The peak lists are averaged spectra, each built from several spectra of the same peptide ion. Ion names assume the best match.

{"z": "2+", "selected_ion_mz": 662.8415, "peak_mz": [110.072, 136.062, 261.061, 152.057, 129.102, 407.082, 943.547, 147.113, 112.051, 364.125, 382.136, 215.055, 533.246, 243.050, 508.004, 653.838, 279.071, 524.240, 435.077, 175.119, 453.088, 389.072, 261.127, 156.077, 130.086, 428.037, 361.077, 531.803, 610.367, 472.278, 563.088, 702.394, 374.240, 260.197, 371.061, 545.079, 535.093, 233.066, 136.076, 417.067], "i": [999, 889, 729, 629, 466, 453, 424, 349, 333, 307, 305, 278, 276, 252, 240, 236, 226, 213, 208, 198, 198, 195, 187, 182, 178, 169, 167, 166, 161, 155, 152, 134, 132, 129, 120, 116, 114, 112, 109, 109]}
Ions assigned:
147.11 → y1
260.20 → y2
374.24 → y3
610.37 → y5
943.55 → y8
472.28 → y8++
382.14 → b3
533.25 → b9++
129.10 → y1-H2O
130.09 → y1-NH3
364.13 → b3-H2O
524.24 → b9-H2O++
653.84 → p-H2O++
110.07 → imm(H)
ID: EDHPHVHVNIK
Confidence in the match: 0.99
Elemental formula: C58H89N19O17
Calculated mass: 1323.6684 Da
Intensity explained: 39%
Bonds covered: 5 of 10
Residues the ladder does not order: E1-H3, P4-V6, H7-V8

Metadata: Sample organism: Escherichia coli. Fragment ions were generated by HCD.